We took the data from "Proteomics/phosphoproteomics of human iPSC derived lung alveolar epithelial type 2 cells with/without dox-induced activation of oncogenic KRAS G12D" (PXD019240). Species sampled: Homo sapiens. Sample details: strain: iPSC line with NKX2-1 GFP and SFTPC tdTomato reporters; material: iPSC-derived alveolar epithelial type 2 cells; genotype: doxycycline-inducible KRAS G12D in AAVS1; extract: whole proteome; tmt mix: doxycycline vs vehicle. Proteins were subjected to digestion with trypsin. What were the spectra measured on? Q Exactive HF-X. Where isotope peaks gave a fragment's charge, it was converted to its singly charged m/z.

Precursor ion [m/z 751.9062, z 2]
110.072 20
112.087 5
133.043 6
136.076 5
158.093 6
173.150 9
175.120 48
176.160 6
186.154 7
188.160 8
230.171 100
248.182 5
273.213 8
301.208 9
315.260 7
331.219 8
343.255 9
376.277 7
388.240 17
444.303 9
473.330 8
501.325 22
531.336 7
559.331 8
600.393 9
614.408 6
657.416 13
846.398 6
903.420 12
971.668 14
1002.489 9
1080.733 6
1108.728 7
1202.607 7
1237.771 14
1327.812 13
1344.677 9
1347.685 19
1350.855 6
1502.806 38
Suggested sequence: [+229.1629]-ASIVGPPMSC[+57.0215]VR
Confidence: 0.99
Other possibilities: nothing close
PTMs: a TMT 6/10/11-plex tag on the N-terminus and carbamidomethylation on C10 | Precursor mass error: +2.0 ppm | Explained intensity: 61% | Bond coverage: 6 of 11 | Protein match: Endoribonuclease Dicer (DICER1, Q9UPY3) | Position in protein: 677-688 | Taxon: Homo sapiens | Neutral mass: 1501.798 Da
Identified fragments:
* 230.171 = tag ion
* 175.120 = y1
* 1502.806 = parent
* 501.325 = b3
* 388.240 = b2
* 657.416 = b5
* 903.420 = y8
* 301.208 = b1
* 600.393 = b4
* 1002.489 = y9
* 273.213 = a1
* 473.330 = a3
* 1202.607 = y11
* 133.043 = imm C(cam)
* 846.398 = y7
* 158.093 = y1-NH3
* 112.087 = imm R-NH3